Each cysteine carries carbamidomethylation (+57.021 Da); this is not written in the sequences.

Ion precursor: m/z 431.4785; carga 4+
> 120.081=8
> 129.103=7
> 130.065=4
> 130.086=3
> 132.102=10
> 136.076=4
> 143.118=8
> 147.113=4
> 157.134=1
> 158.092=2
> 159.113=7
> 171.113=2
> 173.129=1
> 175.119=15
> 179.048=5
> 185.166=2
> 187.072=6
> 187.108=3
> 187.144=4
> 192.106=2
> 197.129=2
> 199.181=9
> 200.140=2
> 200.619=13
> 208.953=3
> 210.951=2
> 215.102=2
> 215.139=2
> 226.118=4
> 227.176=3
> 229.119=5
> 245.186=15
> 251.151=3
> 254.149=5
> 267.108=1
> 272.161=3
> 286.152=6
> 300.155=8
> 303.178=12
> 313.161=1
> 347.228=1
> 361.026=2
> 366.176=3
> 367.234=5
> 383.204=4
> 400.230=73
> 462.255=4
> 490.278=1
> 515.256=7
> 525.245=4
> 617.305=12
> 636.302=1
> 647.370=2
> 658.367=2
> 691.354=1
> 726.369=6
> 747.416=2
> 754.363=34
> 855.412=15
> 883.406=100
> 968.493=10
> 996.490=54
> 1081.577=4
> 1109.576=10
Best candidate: SRFPEHELIVDPQR (99%)
Mods: none; Elemental formula: C76H119N23O23; Calculated monoisotopic mass: 1721.8849 Da; Error: -0.0 ppm; Share of listed intensity explained: 73%; Source protein: Hypoxia up-regulated protein 1 (Hyou1, Q9JKR6); Location: 118-131; Organism: Mus musculus; Observed mass: 1721.885 Da
Assigned peaks:
ion	m/z
b7	883.406
y3	400.230
b8	996.490
b6	754.363
y1	175.119
a7	855.412
y3++	200.619
y2	303.178
b5	617.305
b9	1109.576
a8	968.493
int LI-CO	199.181
F immonium	120.081
y4	515.256
a6	726.369
y2-NH3	286.152
y3-NH3	383.204
a9	1081.577
int PQ	226.118
int VD-CO	187.108
int LI	227.176
y3-NH3++	192.106
y1-NH3	158.092
int VD	215.102
int EH	267.108

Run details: The sample under study is from Mus musculus. Sample details: strain: NOD; material: pancreatic islets. The digesting enzyme was trypsin. Tandem mass spectra were obtained on timsTOF. Peaks come from MaxQuant's processed lists, in which most multiply charged fragments are given as 1+.